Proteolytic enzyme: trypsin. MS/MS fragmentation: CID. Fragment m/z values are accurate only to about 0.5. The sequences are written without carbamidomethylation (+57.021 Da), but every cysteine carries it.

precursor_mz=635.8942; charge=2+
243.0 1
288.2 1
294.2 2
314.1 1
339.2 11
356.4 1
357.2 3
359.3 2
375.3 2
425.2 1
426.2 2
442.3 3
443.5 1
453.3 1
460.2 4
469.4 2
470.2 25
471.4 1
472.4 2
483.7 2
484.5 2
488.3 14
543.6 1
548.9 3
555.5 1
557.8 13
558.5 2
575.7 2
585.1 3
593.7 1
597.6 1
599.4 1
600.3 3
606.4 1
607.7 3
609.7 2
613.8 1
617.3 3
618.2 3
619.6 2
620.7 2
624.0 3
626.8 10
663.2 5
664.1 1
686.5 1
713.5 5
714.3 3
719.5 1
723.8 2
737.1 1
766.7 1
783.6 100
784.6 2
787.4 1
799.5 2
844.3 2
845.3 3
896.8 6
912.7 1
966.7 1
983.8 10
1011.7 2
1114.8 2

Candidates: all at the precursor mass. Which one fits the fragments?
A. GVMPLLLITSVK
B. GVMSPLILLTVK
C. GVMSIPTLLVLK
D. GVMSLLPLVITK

GVMSIPTLLVLK, listed as C. b and y ions matched to peaks: 6 for A, 12 for B, 16 for C and 10 for D.

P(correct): 0.99
Ions assigned: 357.2 = b4-H2O, 460.2 = a5, 470.2 = b5-H2O, 471.4 = b5-H2O isotope, 472.4 = y4, 488.3 = b5, 557.8 = y10^2, 607.7 = y11^2, 626.8 = prec-H2O^2, 783.6 = y7, 784.6 = y7 isotope, 799.5 = b8, 896.8 = y8, 983.8 = y9, 1114.8 = y10